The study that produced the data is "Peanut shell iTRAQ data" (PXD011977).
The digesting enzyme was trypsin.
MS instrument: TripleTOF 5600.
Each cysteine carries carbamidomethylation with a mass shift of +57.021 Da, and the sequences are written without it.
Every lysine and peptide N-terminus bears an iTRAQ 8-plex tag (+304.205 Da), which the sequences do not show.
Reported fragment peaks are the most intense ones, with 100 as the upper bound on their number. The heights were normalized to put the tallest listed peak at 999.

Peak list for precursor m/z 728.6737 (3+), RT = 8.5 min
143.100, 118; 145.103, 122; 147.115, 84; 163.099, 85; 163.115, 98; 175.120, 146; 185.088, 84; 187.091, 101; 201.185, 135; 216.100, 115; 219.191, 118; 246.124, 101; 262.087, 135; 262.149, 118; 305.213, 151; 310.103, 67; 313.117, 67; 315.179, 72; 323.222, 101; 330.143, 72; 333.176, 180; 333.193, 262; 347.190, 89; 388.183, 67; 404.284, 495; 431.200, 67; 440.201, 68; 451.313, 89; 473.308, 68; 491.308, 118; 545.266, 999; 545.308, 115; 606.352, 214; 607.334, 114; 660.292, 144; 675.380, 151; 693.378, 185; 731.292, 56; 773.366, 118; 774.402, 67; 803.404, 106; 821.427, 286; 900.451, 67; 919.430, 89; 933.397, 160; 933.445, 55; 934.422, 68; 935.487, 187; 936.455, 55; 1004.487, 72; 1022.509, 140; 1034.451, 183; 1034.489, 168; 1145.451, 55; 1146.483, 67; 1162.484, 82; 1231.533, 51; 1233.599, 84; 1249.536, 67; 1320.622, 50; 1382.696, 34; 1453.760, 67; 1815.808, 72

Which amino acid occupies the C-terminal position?
Residue: arginine (R).

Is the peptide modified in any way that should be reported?
Nope.

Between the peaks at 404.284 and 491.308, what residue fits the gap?
Difference 87.024, in line with serine (S) (residue mass 87.032).

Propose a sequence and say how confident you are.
{"VSDSQNSQTCLDPDASR": "very high"}

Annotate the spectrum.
[(175.120, "y1"), (262.149, "y2"), (333.193, "y3"), (545.266, "y5"), (660.292, "y6"), (773.366, "y7"), (933.397, "y8"), (1034.451, "y9"), (1249.536, "y11"), (404.284, "b1"), (491.308, "b2"), (606.352, "b3"), (693.378, "b4"), (821.427, "b5"), (935.487, "b6"), (1022.509, "b7"), (315.179, "y3-H2O"), (216.100, "y4-NH3++"), (1231.533, "y11-H2O"), (473.308, "b2-H2O"), (803.404, "b5-H2O"), (1004.487, "b7-H2O"), (1233.599, "b9-H2O"), (262.087, "internal TC"), (305.213, "intact tag")]

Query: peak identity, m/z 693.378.
At m/z 693.378: b4, corresponding to the first 4 residues (VSDS), charge 1+.

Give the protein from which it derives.
Glucose-1-phosphate adenylyltransferase (Ahy_B07g088868, A0A444YFQ5), residues 73 to 89; number of other genes with the same peptide: 1.

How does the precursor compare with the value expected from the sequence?
The theoretical value, m/z 728.6762, yields a relative error of -3.4 ppm.